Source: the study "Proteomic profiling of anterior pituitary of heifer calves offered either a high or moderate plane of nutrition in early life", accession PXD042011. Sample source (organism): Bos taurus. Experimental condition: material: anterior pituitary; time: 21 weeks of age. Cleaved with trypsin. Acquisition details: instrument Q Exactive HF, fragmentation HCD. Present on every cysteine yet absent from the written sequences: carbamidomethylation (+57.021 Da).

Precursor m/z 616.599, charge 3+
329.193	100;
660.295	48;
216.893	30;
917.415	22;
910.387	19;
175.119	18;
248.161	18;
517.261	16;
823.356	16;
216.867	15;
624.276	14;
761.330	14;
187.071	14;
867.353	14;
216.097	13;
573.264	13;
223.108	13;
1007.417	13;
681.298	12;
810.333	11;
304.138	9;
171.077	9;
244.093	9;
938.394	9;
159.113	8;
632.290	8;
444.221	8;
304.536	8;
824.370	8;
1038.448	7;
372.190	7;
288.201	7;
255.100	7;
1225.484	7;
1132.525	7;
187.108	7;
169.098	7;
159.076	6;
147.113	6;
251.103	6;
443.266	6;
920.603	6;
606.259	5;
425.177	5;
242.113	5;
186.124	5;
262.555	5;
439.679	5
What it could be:
- HSSPSGAGEGASYSEDPGR, probability 0.99
Modified residues: none
Molecular formula: C74H110N24O32
Monoisotopic mass: 1846.7718 Da
Explained intensity: 61%
Bond coverage: 11 of 18
Protein match: G protein regulated inducer of neurite outgrowth 1 (GPRIN1, F1N748)
Protein positions: 71-89
Organism: Bos taurus
Annotated peaks:
175.119,y1
329.193,y3
444.221,y4
573.264,y5
660.295,y6
823.356,y7
910.387,y8
1038.448,y10
624.276,b7
681.298,b8
810.333,b9
867.353,b10
938.394,b11
606.259,b7-18
425.177,b10-18(2+)
1007.417,b12-18
159.076,int AS
187.071,int GE
216.097,int SGA
223.108,int SY-28
242.113,int PSG
244.093,int GEG
251.103,int SY